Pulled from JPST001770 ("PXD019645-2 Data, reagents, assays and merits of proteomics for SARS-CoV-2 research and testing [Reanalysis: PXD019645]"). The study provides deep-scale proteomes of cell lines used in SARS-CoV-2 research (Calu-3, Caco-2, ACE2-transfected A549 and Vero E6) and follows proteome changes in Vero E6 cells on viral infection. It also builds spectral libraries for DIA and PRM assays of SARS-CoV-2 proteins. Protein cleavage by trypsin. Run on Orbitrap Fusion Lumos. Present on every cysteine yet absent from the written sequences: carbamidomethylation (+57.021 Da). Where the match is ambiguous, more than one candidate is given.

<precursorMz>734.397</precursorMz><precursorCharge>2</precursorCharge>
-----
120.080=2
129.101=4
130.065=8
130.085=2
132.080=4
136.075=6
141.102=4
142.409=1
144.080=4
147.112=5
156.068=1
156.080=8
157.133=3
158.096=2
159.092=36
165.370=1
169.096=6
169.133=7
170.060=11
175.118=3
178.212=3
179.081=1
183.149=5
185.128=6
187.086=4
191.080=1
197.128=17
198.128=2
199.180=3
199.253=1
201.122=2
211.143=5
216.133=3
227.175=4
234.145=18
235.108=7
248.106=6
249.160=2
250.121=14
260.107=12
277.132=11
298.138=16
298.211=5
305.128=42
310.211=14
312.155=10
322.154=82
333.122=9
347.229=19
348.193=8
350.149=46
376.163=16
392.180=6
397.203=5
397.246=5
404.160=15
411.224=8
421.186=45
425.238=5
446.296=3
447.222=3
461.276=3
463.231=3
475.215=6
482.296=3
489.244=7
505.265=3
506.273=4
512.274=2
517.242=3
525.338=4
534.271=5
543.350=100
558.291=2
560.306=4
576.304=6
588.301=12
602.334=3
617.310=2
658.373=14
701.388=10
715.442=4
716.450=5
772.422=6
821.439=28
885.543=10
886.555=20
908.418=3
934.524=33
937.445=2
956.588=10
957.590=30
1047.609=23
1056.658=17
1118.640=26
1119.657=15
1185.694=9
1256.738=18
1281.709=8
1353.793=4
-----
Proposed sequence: WYALLYDPVISK - 99%
Calculated monoisotopic mass: 1466.7810 Da | Bond coverage: 11 of 11 | Observed mass: 1466.779 Da
Assigned peaks:
- y1-H2O+, 129.101
- y1-NH3+, 130.085
- imm. Y, 136.075
- y1+, 147.112
- internal AL-CO, 157.133
- imm. W, 159.092
- internal PV-CO, 169.133
- internal AL, 185.128
- internal PV, 197.128
- internal LL-CO, 199.180
- internal IS, 201.122
- y2-H2O+, 216.133
- internal LL, 227.175
- y2+, 234.145
- internal YA, 235.108
- internal ALL, 298.211
- internal PVI, 310.211
- internal DPV, 312.155
- a2+, 322.154
- y3+, 347.229
- internal YAL, 348.193
- b2+, 350.149
- internal LYD, 392.180
- internal PVIS, 397.246
- y7++, 411.224
- b3+, 421.186
- internal DPVI, 425.238
- y4+, 446.296
- internal YALL, 461.276
- internal YDPV, 475.215
- internal LLYD, 505.265
- a4+, 506.273
- y5-H2O+, 525.338
- b4+, 534.271
- y5+, 543.350
- y6+, 658.373
- y7+, 821.439
- y8+, 934.524
- y9+, 1047.609
- y10+, 1118.640
- y11+, 1281.709